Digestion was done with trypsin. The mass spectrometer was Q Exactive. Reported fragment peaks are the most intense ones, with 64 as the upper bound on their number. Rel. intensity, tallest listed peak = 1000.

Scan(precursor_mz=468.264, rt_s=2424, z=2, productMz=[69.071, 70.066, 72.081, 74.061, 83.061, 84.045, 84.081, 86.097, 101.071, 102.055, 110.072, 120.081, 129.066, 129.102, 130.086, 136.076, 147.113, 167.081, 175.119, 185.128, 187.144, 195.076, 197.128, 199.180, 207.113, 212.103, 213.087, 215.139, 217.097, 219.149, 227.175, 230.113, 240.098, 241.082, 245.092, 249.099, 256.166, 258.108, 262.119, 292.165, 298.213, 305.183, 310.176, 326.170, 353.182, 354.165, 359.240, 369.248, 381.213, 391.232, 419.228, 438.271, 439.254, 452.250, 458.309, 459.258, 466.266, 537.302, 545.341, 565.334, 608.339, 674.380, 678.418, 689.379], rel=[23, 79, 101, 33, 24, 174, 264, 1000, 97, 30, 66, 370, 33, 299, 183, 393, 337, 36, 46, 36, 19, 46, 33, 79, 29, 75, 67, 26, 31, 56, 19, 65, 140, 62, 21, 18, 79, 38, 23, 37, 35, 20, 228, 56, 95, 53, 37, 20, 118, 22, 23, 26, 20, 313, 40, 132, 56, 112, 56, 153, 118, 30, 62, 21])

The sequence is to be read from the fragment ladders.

From precursor m/z 468.264 and charge 2+, the neutral mass comes to 934.513 Da.

Take water plus a proton (19.018) as the start and read the y series from the C-terminus:
y1 147.113: +128.095 = K
y2 310.176: +163.063 = Y
y3 381.213: +71.037 = A
y4 452.250: +71.037 = A
y5 565.334: +113.084 = L/I
y6 678.418: +113.084 = L/I
The whole peptide (MH+) lies 257.10 above the last y ion, matching possibly A + W, or C(+57.02) + P, or E + Q (order not shown)

Putting the steps together: <gap 257.10>LLAAYK. This is not a full sequence. Leu and Ile weigh the same, so both are written L.

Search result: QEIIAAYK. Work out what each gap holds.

QE accounts for the 257.10 gap (calc. 257.101).
The whole peptide comes to 934.512 Da, against 934.513 measured.

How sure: 0.99
Assigned peaks:
84.045 → imm(E-H2O)
84.081 → imm(K-NH3)
86.097 → imm(L/I)
101.071 → a1
102.055 → imm(E)
129.102 → y1-H2O
130.086 → y1-NH3
136.076 → imm(Y)
147.113 → y1
185.128 → internal IA
199.180 → internal II-CO
227.175 → internal II
230.113 → a2
240.098 → b2-H2O
241.082 → b2-NH3
256.166 → internal IAA
258.108 → b2
292.165 → y2-H2O
298.213 → internal IIA
310.176 → y2
353.182 → b3-H2O
354.165 → b3-NH3
369.248 → internal IIAA
381.213 → y3
419.228 → internal IAAY
452.250 → y4
459.258 → p-H2O^2
466.266 → b4-H2O
537.302 → b5-H2O
565.334 → y5
608.339 → b6-H2O
678.418 → y6